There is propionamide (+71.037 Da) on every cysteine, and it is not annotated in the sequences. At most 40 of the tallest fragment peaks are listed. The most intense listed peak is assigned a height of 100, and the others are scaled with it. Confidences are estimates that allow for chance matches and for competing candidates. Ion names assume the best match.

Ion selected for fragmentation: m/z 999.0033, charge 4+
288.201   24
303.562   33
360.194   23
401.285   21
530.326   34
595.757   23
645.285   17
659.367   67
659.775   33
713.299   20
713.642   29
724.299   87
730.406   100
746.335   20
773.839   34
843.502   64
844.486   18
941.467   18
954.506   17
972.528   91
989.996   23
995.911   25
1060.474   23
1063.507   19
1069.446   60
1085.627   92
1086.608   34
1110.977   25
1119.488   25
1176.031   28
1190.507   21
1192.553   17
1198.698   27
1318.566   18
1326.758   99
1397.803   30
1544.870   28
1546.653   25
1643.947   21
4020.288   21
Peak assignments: 288.201 y2; 401.285 y3; 530.326 y4; 659.367 y5; 730.406 y6; 843.502 y7; 972.528 y8; 1085.627 y9; 1198.698 y10; 1326.758 y12; 1397.803 y13; 1544.870 y14; 1643.947 y15; 360.194 b3; 1190.507 b10; 595.757 b10++; 1318.566 b11; 659.775 b11++; 724.299 b12++; 1546.653 b13; 773.839 b13++; 995.911 b18++; 1069.446 b19++
Peptide call: M(ox)IVMASHM(ox)QEQEVGDGTNFVLVFAGALLELAEELLR 0.60 or M(ox)IVM(ox)ASHMQEQEVGDGTNFVLVFAGALLELAEELLR 0.35 or MIVM(ox)ASHM(ox)QEQEVGDGTNFVLVFAGALLELAEELLR 0.05
From protein: T-complex protein 1 subunit theta (CCT8, Q3ZCI9) | Residues: 85-120 | Neutral mass: 3991.984 Da

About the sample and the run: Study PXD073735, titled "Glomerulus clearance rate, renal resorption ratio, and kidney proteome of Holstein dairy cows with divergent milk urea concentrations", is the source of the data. The sample originates from Bos taurus. Recorded for this sample: strain: German Holstein; material: kidney cortex and medulla; medium: total mixed ration, 15% crude protein. The peptides result from digestion with trypsin. Acquisition was done on Q Exactive HF.